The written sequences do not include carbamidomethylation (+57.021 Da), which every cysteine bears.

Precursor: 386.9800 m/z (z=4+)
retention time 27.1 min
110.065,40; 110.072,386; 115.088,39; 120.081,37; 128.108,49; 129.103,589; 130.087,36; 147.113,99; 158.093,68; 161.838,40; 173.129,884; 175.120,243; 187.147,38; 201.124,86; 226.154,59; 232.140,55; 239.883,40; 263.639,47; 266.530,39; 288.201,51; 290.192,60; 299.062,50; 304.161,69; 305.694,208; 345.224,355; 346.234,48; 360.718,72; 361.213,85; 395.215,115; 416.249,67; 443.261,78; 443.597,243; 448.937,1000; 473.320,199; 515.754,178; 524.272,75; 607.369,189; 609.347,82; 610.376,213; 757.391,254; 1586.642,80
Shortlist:
1) SIVRTLHQHKLGR | very likely
Mods: none
Formula: C67H117N25O17
Mass error: -9.7 ppm
Share of listed intensity explained: 57%
Species: Homo sapiens
Precursor neutral mass: 1543.891 Da
Peak annotations:
ion	m/z
imm H	110.072
y1-NH3	158.093
a2	173.129
y1	175.120
b2	201.124
y2	232.140
y5++	305.694
y3	345.224
y6-NH3++	361.213
y11+++	448.937
y4	473.320
y5	610.376

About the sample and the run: Organism(s): Homo sapiens. Protease: trypsin. How were the ions fragmented? By HCD.